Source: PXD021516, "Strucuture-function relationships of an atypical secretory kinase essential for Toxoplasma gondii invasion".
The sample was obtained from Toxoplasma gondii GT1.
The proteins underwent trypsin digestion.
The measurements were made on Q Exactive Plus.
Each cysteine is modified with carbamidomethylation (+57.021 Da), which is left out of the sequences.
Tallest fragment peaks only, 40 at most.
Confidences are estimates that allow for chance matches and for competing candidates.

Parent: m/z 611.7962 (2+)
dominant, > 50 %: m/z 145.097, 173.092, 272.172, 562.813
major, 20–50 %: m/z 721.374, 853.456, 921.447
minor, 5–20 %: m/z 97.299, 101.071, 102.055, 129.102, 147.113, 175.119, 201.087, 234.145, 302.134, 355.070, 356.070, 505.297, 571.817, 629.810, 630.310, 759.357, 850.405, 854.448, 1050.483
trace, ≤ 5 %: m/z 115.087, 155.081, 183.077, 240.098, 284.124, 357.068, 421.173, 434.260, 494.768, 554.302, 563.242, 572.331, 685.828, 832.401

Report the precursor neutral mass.
1221.578 Da, where the mass equals 2 times (m/z − 1.00728).

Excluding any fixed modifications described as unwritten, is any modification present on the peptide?
No, none to report.

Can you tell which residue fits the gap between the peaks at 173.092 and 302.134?
A residue mass of 129.043, that of glutamate (E), matches the observed gap of 129.042.

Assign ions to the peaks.
  173.092 b2
  145.097 a2
  721.374 y7
  921.447 y9
  302.134 b3
  1050.483 y10
  850.405 y8
  505.297 y5
  201.087 AE internal
  102.055 immonium E
  234.145 y2
  129.102 y1-18
  147.113 y1
  434.260 y4
  155.081 b2-18
  284.124 b3-18
  183.077 AE-18 internal
  832.401 y8-18

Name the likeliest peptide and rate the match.
TAEAESEASISK 99%